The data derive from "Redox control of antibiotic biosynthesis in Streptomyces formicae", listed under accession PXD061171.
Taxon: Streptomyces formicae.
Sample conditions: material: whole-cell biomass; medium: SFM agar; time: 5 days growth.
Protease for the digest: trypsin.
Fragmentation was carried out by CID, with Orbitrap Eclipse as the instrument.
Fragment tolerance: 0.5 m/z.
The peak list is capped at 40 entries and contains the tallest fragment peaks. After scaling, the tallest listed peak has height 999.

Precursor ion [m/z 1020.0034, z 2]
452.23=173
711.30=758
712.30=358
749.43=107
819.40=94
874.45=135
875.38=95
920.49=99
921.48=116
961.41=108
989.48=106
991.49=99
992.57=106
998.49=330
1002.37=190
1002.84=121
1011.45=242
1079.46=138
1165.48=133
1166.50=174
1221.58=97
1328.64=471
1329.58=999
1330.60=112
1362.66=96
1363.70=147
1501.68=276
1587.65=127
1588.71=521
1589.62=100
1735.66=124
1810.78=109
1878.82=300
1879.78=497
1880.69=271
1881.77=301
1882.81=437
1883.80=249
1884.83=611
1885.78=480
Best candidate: [TMTpro]-FSGDYSSATAATATGTAR
Est. probability: 0.90
PTMs: a TMTpro tag on the N-terminus | Precursor mass error: -0.3 ppm | Bond coverage: 8 of 17 | Protein match: Secreted protein (KY5_3790c, A0A291QB71) | Position in protein: 100-117 | Precursor neutral mass: 2037.992 Da
Fragment annotation:
711.30,b4
1328.64,y14
712.30,b4 isotope
452.23,b1
874.45,b5
1165.48,y13
1587.65,y17
961.41,b6
991.49,y11
920.49,y10
1362.66,b11
875.38,b5 isotope
819.40,y9